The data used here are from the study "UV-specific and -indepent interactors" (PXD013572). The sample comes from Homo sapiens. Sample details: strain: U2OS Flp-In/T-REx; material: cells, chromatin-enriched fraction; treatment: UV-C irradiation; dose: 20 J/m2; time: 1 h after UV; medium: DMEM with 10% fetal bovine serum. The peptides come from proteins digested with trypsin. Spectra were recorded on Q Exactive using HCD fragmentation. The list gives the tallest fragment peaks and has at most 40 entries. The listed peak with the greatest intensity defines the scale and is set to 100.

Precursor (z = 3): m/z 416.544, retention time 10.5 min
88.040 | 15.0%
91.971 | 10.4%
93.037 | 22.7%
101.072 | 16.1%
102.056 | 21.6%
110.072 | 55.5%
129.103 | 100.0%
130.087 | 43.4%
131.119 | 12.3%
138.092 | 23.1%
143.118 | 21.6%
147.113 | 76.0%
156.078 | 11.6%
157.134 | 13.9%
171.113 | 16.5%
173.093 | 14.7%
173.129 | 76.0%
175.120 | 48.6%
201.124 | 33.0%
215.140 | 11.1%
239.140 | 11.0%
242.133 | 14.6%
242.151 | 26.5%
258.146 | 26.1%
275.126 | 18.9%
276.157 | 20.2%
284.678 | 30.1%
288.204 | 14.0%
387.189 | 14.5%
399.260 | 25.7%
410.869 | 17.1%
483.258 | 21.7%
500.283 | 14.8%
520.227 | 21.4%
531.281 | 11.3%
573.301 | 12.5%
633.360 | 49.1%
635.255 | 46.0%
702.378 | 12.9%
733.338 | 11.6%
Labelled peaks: [(147.113, "y1+"), (276.157, "y2+"), (520.227, "y4+"), (635.255, "y5+"), (129.103, "b2++"), (500.283, "b4+"), (130.087, "y1-NH3+"), (258.146, "y2-H2O+"), (387.189, "y3-H2O+"), (483.258, "b4-NH3+"), (242.133, "b4-NH3++"), (410.869, "prec-NH3+++"), (88.040, "Imm-D"), (101.072, "Imm-Q"), (102.056, "Imm-E")]
Top hit: KKQDLDDEEK (high, 99%)
PTMs: none
Elemental formula: C51H86N14O22
Calculated monoisotopic mass: 1246.6041 Da
Intensity explained: 44%
Taxon: Homo sapiens
Residues whose order the peaks leave open: Q3-D4, D7-E8